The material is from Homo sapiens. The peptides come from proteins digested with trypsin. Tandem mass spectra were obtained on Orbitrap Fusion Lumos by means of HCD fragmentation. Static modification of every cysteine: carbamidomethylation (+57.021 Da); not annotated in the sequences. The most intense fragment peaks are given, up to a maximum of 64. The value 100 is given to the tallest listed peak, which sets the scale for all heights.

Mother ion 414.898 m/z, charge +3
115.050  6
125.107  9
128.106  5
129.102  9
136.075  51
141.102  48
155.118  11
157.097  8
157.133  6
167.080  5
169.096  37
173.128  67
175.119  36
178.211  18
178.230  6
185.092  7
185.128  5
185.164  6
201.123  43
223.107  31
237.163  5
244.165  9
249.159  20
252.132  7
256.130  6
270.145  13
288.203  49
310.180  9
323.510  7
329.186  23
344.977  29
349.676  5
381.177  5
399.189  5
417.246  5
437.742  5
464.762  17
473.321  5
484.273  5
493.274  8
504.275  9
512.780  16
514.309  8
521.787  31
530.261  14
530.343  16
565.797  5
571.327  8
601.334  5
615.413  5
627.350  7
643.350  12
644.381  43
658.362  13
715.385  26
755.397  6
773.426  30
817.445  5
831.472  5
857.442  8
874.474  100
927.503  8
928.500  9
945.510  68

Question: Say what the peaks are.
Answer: 175.119 y1 +R | 288.203 y2 +L | 530.343 y3 +K[GG] | 644.381 y4 +N | 773.426 y5 +E | 874.474 y6 +T | 437.742 y6(2+) | 945.510 y7 +A | 521.787 y8(2+) +P | 201.123 b2 +LS | 627.350 y4-17 | 857.442 y6-17 | 927.503 y7-18 | 512.780 y8-18(2+) | 173.128 a2 | 141.102 int. PA-28 | 157.097 int. SP-28 | 167.080 int. SP-18 | 169.096 int. PA | 185.092 int. SP | 252.132 int. PAT-18 | 256.130 int. SPA | 270.145 int. PAT | 399.189 int. PATE | 928.500 y7-18 iso1

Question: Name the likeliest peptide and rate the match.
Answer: LSPATENK[GG]LR, probability 99%

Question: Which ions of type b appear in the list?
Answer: b2.

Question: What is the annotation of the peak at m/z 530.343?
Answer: Identity of m/z 530.343: y3 - the last 3 residues (KLR), charge 1+.

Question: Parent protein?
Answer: Nuclear pore complex protein Nup93 (NUP93, Q8N1F7), residues 363 to 372.